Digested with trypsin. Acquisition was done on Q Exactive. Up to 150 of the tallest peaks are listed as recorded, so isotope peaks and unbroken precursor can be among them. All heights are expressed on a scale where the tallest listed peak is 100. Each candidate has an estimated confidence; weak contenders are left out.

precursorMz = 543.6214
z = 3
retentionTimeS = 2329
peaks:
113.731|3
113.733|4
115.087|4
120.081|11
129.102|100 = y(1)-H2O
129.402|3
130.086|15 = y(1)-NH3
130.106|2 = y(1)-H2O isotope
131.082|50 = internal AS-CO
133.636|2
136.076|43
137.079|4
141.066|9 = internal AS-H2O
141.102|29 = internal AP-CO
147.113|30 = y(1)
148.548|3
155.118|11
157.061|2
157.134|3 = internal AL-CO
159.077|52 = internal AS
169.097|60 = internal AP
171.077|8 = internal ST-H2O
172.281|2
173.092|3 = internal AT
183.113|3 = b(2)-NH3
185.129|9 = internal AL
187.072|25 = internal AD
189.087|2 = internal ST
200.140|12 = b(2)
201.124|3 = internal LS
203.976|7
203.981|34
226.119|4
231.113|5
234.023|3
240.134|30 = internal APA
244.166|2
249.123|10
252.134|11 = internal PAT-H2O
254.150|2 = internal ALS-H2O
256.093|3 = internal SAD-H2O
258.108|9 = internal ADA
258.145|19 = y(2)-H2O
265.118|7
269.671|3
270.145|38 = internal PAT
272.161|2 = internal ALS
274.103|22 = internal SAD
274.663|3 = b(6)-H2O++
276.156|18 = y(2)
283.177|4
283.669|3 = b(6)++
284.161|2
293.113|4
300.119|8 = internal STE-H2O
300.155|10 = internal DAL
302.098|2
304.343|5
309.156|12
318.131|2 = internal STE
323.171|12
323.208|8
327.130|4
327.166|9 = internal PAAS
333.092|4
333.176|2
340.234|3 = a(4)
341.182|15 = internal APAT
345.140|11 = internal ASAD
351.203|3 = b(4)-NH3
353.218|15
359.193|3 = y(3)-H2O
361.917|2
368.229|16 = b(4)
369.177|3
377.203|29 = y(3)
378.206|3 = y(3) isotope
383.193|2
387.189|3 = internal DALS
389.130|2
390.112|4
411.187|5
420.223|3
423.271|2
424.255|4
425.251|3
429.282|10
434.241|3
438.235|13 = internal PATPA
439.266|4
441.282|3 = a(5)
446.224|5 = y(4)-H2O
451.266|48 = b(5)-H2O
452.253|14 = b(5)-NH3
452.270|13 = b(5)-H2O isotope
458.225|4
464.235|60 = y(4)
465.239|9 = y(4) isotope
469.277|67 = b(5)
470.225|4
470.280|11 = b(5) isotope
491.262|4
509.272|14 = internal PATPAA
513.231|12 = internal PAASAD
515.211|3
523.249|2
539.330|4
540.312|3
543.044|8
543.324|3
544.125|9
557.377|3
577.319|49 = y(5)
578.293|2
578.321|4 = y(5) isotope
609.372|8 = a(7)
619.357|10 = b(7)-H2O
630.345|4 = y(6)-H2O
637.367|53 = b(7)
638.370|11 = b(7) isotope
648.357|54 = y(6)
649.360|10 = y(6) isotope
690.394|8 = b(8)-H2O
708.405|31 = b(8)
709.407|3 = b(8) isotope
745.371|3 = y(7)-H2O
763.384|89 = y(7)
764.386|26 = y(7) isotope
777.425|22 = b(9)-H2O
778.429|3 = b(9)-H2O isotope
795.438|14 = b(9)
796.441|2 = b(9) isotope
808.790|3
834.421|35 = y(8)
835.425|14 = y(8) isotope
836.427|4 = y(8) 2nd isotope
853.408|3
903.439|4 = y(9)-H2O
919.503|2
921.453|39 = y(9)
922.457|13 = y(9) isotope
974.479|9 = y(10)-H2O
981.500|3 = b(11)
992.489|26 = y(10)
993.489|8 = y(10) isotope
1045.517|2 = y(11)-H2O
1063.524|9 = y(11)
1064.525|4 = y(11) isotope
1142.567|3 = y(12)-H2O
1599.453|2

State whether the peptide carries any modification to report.
Modifications to report: none.

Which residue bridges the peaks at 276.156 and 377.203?
The separation is 101.047, consistent with threonine (T) at residue mass 101.048.

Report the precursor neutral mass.
1627.842 Da, i.e. (m/z − 1.00728) × 3.

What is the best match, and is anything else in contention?
KAPATPAASADALSTEK 99%

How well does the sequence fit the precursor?
The expected m/z is 543.6212, making the error +0.4 ppm.

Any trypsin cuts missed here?
The missed-cleavage count is 1, with no cut after K1.

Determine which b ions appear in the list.
b2, b4, b5, b6, b7, b8, b9 and b11.